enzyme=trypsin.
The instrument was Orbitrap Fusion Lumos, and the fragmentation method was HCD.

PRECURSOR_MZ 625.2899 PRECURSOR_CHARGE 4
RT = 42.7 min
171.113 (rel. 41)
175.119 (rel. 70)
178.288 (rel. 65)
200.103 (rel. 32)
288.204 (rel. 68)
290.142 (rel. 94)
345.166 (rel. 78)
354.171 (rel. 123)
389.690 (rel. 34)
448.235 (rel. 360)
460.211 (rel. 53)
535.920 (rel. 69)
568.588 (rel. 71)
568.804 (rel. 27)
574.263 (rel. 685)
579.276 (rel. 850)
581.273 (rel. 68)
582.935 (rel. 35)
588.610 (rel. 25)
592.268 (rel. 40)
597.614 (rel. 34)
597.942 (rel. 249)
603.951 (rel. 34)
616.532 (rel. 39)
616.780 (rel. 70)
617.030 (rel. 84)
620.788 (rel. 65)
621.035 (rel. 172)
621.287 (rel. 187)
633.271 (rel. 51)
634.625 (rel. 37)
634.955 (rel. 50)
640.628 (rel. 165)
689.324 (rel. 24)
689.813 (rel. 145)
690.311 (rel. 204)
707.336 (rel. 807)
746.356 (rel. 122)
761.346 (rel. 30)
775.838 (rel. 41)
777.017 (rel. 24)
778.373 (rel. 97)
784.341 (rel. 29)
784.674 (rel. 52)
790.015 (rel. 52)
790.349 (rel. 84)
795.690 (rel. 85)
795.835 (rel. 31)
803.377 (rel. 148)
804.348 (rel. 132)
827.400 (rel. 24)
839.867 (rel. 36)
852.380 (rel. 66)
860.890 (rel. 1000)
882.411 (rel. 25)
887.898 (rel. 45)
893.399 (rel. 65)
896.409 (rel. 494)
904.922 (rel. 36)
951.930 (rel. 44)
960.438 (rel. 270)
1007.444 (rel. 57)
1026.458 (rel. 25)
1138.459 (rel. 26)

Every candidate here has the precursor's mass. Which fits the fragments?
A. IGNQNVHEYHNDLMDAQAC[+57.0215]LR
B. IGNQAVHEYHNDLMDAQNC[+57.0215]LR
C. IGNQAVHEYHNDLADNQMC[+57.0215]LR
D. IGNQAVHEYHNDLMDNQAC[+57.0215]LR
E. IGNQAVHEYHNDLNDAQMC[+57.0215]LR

Pick E, IGNQAVHEYHNDLNDAQMC[+57.0215]LR.

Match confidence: 0.99
Peak labels: 171.113: b2 | 175.119: y1 | 200.103: internal QA | 288.204: y2 | 290.142: y4²⁺ | 354.171: y5²⁺ | 389.690: y6²⁺ | 448.235: y3 | 460.211: b12³⁺ | 535.920: b14³⁺ | 574.263: b15³⁺ | 579.276: y4 | 597.942: b16³⁺ | 620.788: p-H2O⁴⁺ | 621.035: p-NH3⁴⁺ | 621.287: p-NH3⁴⁺ iso1 | 640.628: b17³⁺ | 689.813: b12²⁺ | 690.311: y5-NH3 | 707.336: y5 | 746.356: b13²⁺ | 761.346: y6-NH3 | 778.373: y6 | 795.690: y20³⁺ | 803.377: b14²⁺ | 852.380: b15-NH3²⁺ | 860.890: b15²⁺ | 887.898: b16-NH3²⁺ | 893.399: y7 | 896.409: b16²⁺ | 951.930: b17-NH3²⁺ | 960.438: b17²⁺ | 1007.444: y8